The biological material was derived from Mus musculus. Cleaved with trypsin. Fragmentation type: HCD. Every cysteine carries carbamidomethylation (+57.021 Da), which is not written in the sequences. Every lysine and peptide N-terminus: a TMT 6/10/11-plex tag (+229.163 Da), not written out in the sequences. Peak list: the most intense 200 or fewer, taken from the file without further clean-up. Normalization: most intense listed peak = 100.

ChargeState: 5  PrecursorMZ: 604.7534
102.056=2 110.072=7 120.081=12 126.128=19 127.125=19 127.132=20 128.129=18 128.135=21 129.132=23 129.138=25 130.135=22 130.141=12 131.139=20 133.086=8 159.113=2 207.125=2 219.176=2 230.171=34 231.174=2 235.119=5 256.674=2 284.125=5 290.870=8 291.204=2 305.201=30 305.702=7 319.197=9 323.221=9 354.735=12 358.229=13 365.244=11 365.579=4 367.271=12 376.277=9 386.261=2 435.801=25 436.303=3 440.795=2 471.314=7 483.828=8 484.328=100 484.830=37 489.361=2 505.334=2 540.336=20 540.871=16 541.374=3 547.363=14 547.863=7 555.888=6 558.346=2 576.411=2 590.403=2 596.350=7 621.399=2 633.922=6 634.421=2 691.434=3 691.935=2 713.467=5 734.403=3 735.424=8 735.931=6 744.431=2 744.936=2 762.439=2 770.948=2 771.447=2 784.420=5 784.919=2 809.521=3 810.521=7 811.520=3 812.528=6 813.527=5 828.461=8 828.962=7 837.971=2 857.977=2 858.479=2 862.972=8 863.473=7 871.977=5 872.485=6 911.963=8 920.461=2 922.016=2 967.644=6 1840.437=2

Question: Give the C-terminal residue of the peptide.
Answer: Lysine [K].

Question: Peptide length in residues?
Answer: Residue count: 18.

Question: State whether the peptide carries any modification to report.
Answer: Yes, it has phosphorylation on S3.

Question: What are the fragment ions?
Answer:
376.277  y(1)+ +K
367.271  y(2)++ +K
435.801  y(3)++ +H
290.870  y(3)+++
967.644  y(4)+ +P
484.328  y(4)++
323.221  y(4)+++
540.871  y(5)++ +L
590.403  y(6)++ +V
633.922  y(7)++ +S
691.434  y(8)++ +D
358.229  b(1)+ +Q
471.314  b(2)+ +I
596.350  b(6)++
784.420  b(9)++ +FND
540.336  b(3)-H3PO4+
547.363  b(6)-H3PO4++
735.424  b(9)-H3PO4++
770.948  b(10)-H3PO4++
828.461  b(11)-H3PO4++
871.977  b(12)-H3PO4++
911.963  b(12)-H2O++
207.125  internal PH-CO
235.119  internal PH
505.334  internal KF
734.403  internal KFND
110.072  immonium H
120.081  immonium F
230.171  whole tag
126.128  reporter ion
127.125  reporter ion
127.132  reporter ion
128.129  reporter ion
128.135  reporter ion
129.132  reporter ion
129.138  reporter ion
130.135  reporter ion
130.141  reporter ion
131.139  reporter ion
231.174  whole tag iso1
291.204  y(3)+++ iso1
436.303  y(3)++ iso1
484.830  y(4)++ iso1
541.374  y(5)++ iso1
547.863  b(6)-H3PO4++ iso1
634.421  y(7)++ iso1
691.935  y(8)++ iso1
735.931  b(9)-H3PO4++ iso1
771.447  b(10)-H3PO4++ iso1
784.919  b(9)++ iso1
828.962  b(11)-H3PO4++ iso1
872.485  b(12)-H3PO4++ iso1

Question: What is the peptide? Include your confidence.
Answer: QIS(ph)PVKFNDADSVLPHKK
Certainty: 99%

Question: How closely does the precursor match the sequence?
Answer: Using the theoretical m/z of 604.7489, one obtains an error of +7.5 ppm.